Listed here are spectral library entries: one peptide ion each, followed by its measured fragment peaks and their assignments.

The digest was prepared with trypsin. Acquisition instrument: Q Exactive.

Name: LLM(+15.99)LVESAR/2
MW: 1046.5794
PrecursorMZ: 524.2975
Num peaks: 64
102.055 31 imm. E
110.072 15
120.081 45
129.103 55
130.087 19
136.076 29
147.113 30
169.134 5
173.128 5
175.087 5
175.119 14 y1
180.102 15
183.149 6
185.165 27
187.144 15
195.114 7
197.129 17
199.181 40 a2
201.124 5
203.103 10
211.145 6
213.087 5
213.124 4
213.160 5
215.139 10
217.133 35
227.175 19 b2
231.097 18
233.132 5
233.165 5
245.129 45
261.127 16
277.653 15
292.166 5
303.171 5
310.177 49
310.210 4
333.188 15 y3
374.212 15 b3
408.191 23
414.200 5
432.207 6
462.232 26 y4
554.299 100
561.244 16
561.308 14 y5
646.334 6
657.339 11
667.377 7
674.385 64 y6
684.360 8
721.326 6
730.406 8
757.421 66 y7-64
758.407 6
770.424 15
797.425 6
821.414 17 y7
831.444 9
834.411 10
904.424 6
913.476 38
916.996 4
1038.602 6
ID confidence: 99%